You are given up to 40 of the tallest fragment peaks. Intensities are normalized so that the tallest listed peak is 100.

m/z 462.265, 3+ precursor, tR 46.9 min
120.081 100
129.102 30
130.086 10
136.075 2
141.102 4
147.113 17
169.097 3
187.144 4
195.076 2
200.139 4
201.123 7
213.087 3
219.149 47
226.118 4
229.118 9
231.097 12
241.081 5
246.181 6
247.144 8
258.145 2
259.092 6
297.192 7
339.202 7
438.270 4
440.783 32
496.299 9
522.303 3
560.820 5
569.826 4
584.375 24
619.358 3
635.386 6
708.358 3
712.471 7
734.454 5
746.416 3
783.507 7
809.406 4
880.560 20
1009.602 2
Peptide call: FVEEPAKPQIVK
Chance of being right: 99%
Intensity explained: 94%
Bond coverage: 9 of 11
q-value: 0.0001
Observed mass: 1383.773 Da
Fragment matches:
m/z 120.081: imm F
m/z 219.149: a2
m/z 440.783: y8++
m/z 129.102: y1-H2O
m/z 584.375: y5
m/z 880.560: y8
m/z 147.113: y1
m/z 231.097: EE-CO internal
m/z 130.086: y1-NH3
m/z 229.118: VE internal
m/z 496.299: y9-H2O++
m/z 247.144: b2
m/z 783.507: y7
m/z 297.192: PAK internal
m/z 201.123: VE-CO internal
m/z 712.471: y6
m/z 339.202: PQI internal
m/z 635.386: PAKPQI internal
m/z 246.181: y2
m/z 259.092: EE internal
m/z 241.081: EE-H2O internal
m/z 560.820: y10-H2O++
m/z 226.118: PQ internal
m/z 200.139: AK internal
m/z 438.270: PQIV internal
m/z 569.826: y10++
m/z 141.102: PA-CO internal
m/z 169.097: PA internal
m/z 619.358: y11++
m/z 522.303: PAKPQ internal
m/z 1009.602: y9

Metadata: The sample was obtained from Marchantia polymorpha. Proteolytic enzyme: trypsin. Instrument used: Orbitrap Exploris 480. Fragmentation used: HCD.